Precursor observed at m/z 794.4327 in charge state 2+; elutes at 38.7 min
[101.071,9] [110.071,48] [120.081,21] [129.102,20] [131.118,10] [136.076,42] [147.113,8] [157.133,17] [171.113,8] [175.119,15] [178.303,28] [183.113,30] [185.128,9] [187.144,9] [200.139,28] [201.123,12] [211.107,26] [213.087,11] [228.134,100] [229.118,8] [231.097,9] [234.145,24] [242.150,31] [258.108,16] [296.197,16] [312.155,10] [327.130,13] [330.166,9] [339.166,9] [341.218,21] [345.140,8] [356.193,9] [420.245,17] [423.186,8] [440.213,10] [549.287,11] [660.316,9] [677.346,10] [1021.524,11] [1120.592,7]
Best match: LNLQVETIQESVSK [99%]
Modified residues: none
Formula: C68H118N18O25
Monoisotopic mass: 1586.8516 Da
Error: -0.4 ppm
Explained intensity: 46%
Cleavages seen: 7 of 13
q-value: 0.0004
Organism: Scylla paramamosain
Measured neutral mass: 1586.851 Da
Residues the ladder does not order: L1-N2, Q4-I8, S11-V12
Peaks accounted for:
[101.071,9] [imm Q] [110.071,48] [?] [120.081,21] [?] [129.102,20] [y1-H2O] [131.118,10] [?] [136.076,42] [?] [147.113,8] [y1] [157.133,17] [?] [171.113,8] [?] [175.119,15] [?] [178.303,28] [?] [183.113,30] [?] [185.128,9] [?] [187.144,9] [?] [200.139,28] [a2] [201.123,12] [?] [211.107,26] [b2-NH3] [213.087,11] [?] [228.134,100] [b2] [229.118,8] [?] [231.097,9] [?] [234.145,24] [y2] [242.150,31] [?] [258.108,16] [?] [296.197,16] [?] [312.155,10] [VET-H2O internal] [327.130,13] [QES-H2O internal] [330.166,9] [VET internal] [339.166,9] [?] [341.218,21] [b3] [345.140,8] [QES internal] [356.193,9] [NLQ internal] [420.245,17] [y4] [423.186,8] [?] [440.213,10] [?] [549.287,11] [y5] [660.316,9] [y6-NH3] [677.346,10] [y6] [1021.524,11] [?] [1120.592,7] [?]

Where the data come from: The sample was sourced from Scylla paramamosain. Enzyme: trypsin. Setup: Orbitrap Fusion Lumos, HCD.